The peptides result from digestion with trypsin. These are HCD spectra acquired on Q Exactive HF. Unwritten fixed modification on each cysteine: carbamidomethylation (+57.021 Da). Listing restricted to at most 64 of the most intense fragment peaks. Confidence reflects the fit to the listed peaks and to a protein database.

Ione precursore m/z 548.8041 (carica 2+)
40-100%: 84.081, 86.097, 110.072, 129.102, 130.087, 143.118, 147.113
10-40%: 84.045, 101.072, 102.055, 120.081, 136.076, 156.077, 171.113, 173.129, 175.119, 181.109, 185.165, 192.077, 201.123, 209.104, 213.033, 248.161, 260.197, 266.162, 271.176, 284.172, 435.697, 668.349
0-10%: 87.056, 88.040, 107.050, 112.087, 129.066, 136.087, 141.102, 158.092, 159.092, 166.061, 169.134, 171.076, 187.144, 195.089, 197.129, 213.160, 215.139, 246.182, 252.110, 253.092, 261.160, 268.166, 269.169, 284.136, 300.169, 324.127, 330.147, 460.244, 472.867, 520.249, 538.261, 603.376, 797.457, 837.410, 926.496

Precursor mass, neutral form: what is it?
Result 1095.594 Da; calc: (m/z − 1.00728) × 2.

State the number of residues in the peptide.
Its length is 10 residues.

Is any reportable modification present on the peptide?
No reportable modification.

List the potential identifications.
GIEGHTIELK
Match probability: 0.99

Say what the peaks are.
y1 +K = 147.113; y2 +L = 260.197; y5 +TIE = 603.376; y7 +GH = 797.457; y8 +E = 926.496; b2 +GI = 171.113; b8 = 837.410; y1-H2O = 129.102; y1-NH3 = 130.087; a2 = 143.118; int. TI-CO = 187.144; int. GH = 195.089; int. TI-H2O = 197.129; int. TI = 215.139; int. EGH = 324.127; E-H2O immonium = 84.045; K-NH3 immonium = 84.081; L/I immonium = 86.097; E immonium = 102.055; H immonium = 110.072

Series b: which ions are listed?
b2 and b8.

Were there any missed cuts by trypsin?
No site was missed.

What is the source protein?
NCAM (Neural cell adhesion molecule) homolog (ncam-1, Q8MQ86, Caenorhabditis elegans), residues 254 to 263.

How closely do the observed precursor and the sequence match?
Expected m/z 548.8035; deviation +1.1 ppm.